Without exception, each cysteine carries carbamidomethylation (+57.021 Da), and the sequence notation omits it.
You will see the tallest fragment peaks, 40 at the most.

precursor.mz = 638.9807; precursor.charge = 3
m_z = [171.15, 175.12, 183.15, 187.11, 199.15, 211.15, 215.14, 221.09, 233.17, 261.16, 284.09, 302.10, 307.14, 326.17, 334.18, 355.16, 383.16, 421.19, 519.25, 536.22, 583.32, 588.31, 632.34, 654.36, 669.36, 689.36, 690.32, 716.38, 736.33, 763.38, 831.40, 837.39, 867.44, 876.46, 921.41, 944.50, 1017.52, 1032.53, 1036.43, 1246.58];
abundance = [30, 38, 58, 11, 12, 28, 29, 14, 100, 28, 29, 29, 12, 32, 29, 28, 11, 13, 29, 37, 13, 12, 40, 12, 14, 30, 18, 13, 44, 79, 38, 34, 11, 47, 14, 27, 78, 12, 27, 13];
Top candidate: VVDGIGQPIDGGASLDNCK, 0.90
Modified residues: only the fixed ones
Precursor mass error: +2.6 ppm
Share of listed intensity explained: 18%
Cleavages seen: 8 of 18
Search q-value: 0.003
Measured neutral mass: 1913.920 Da
Stretches of unproven order: D3-Q7, P8-I9, G11-A13, S14-L15, C18-K19
Annotated peaks: 307.14: y2 | 421.19: y3 | 536.22: y4 | 736.33: y6 | 921.41: y9 | 1036.43: y10 | 1246.58: y12 | 199.15: b2 | 669.36: b7 | 171.15: a2

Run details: Experimental condition: organism: Thalassiosira pseudonana; strain: CCMP1335; material: whole cells; treatment: cobalt added (no zinc); time: log phase; medium: EDTA-buffered trace metal seawater medium. The proteins were cleaved with trypsin. Tandem mass spectra were obtained on Q Exactive.